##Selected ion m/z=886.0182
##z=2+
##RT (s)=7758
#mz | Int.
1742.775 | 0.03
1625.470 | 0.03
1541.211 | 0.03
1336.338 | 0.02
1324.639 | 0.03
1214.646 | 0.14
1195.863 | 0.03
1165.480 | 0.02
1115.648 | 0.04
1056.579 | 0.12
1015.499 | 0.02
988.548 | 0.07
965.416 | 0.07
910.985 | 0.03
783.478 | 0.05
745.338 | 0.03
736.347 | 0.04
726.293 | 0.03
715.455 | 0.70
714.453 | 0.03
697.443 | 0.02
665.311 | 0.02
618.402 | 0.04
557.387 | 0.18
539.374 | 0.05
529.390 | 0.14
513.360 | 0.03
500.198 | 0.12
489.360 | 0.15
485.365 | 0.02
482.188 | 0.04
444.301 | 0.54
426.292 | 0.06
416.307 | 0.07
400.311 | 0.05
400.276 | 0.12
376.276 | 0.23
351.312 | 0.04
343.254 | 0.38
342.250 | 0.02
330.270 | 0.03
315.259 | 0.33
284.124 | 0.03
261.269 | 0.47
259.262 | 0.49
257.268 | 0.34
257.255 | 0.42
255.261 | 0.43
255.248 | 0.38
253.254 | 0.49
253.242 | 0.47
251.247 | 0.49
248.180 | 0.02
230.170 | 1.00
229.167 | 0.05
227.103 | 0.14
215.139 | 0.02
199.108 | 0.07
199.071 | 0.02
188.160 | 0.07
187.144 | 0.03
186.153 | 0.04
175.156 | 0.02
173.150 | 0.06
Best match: (+229.16)-ITLPEGTDPELK(+229.16)
P(correct): 0.99
Runners-up: nothing close
Modified residues: a TMT 6/10/11-plex tag on the N-terminus and a TMT 6/10/11-plex tag on K12; Molecular formula: C74[13C]8H137N15[15N]2O25; Error: +2.1 ppm; Explained intensity: 45%; Backbone bonds with an ion: 8 of 11; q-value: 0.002; Order not shown by the fragments: P4-E5, G6-D8
Fragment ions:
376.276: y_1
489.360: y_2
618.402: y_3
715.455: y_4
988.548: y_7
1214.646: y_9
343.254: b_1
444.301: b_2
557.387: b_3
783.478: b_5
1056.579: b_8
697.443: y_4-H2O
426.292: b_2-H2O
539.374: b_3-H2O
315.259: a_1
416.307: a_2
529.390: a_3
284.124: PEG internal
500.198: PEGTD internal
230.170: tag ion

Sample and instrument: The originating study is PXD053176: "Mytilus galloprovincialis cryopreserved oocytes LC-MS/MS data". Species of origin: Mytilus galloprovincialis. Experimental condition: material: oocytes; multiplexed conditions: seawater control, DMSO 1.5 M, ethylene glycol 1.5 M, each cryoprotectant with flash freezing or monitored slow freezing; fraction: 4. Protease: trypsin. Acquisition instrument: LTQ Orbitrap Elite.